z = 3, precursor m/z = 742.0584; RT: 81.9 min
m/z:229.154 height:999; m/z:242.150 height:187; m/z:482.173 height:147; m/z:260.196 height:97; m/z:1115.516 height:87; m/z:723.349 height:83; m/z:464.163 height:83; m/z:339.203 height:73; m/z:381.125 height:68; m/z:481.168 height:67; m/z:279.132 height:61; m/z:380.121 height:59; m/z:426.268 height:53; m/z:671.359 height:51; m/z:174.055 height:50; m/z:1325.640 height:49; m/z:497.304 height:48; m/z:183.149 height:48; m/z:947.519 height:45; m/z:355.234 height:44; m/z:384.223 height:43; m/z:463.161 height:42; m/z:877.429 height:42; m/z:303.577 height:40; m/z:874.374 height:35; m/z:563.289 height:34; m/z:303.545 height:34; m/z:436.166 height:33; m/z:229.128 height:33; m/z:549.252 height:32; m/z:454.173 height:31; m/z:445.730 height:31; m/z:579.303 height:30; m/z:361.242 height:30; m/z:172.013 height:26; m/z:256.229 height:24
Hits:
1. LQIAAC[+71.0371]SNQDPLQGTTGLIPL (0.90)
Elemental formula: C96H162N26O32S
Theoretical neutral mass: 2223.1569 Da
Intensity explained: 56%
Bond coverage: 8 of 20
Protein: Superoxide dismutase [Mn], mitochondrial (SOD2, P41976)
Measured neutral mass: 2223.153 Da
Termini: one end was not made by the enzyme
What each peak is:
* 229.154 = y2
* 242.150 = b2
* 1115.516 = b10
* 339.203 = PLQ internal
* 426.268 = b4
* 671.359 = b6
* 1325.640 = b12
* 497.304 = b5
* 355.234 = b3
* 384.223 = QIAA internal

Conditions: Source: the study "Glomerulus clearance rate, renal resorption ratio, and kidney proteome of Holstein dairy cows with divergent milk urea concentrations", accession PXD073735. Species of origin: Bos taurus. The sample: strain: German Holstein; material: kidney cortex and medulla; medium: total mixed ration, 15% crude protein. The protease used was trypsin. Data acquired on Q Exactive HF.